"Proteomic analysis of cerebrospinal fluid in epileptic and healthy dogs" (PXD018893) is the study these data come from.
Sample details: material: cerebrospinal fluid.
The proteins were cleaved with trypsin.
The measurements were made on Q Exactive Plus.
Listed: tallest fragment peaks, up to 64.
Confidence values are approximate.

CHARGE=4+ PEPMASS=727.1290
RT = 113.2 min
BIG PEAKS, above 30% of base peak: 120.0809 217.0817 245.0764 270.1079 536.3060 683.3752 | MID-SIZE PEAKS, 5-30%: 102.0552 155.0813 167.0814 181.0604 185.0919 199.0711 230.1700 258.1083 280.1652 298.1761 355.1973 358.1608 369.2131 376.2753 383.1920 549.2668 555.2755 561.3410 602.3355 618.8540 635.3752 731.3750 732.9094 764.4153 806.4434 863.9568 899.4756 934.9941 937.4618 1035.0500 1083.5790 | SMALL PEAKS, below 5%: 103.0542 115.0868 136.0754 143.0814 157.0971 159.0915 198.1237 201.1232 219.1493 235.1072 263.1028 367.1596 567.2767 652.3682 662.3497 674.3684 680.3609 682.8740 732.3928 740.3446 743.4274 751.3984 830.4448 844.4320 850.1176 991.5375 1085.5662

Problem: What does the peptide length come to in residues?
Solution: Peptide length = 22 residues.

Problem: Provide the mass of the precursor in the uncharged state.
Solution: M = (m/z − 1.00728) × 4 = 2904.487 Da.

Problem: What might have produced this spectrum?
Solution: DELPGDLPSLAADFVEDK[+229.1629]EVC[+57.0215]K[+229.1629] (firm)

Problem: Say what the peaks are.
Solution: immonium E 102.0552, int. AA-CO 115.0868, immonium F 120.0809, int. AA 143.0814, int. PG 155.0813, int. PS-CO 157.0971, int. PS-H2O 167.0814, int. PS 185.0919, int. SL 201.1232, a2 217.0817, tag ion 230.1700, int. DF-CO 235.1072, b2 245.0764, int. AAD 258.1083, int. DF 263.1028, int. PGD 270.1079, int. LPS-H2O 280.1652, int. LPS 298.1761, b3 358.1608, int. PSLA 369.2131, y1 376.2753, int. LPGD 383.1920, y2 536.3060, int. PSLAAD 555.2755, y5^2 561.3410, int. PGDLPS 567.2767, int. EDK[+229.1629] 602.3355, y6^2 618.8540, y3 635.3752, y7-H2O^2 674.3684, y7^2 683.3752, int. EDK[+229.1629]E 731.3750, y8^2 732.9094, b7 740.3446, y4 764.4153, y9^2 806.4434, y19^3 850.1176, y10^2 863.9568, y11^2 899.4756, y12^2 934.9941, y13^2 991.5375, y14^2 1035.0500, y15^2 1083.5790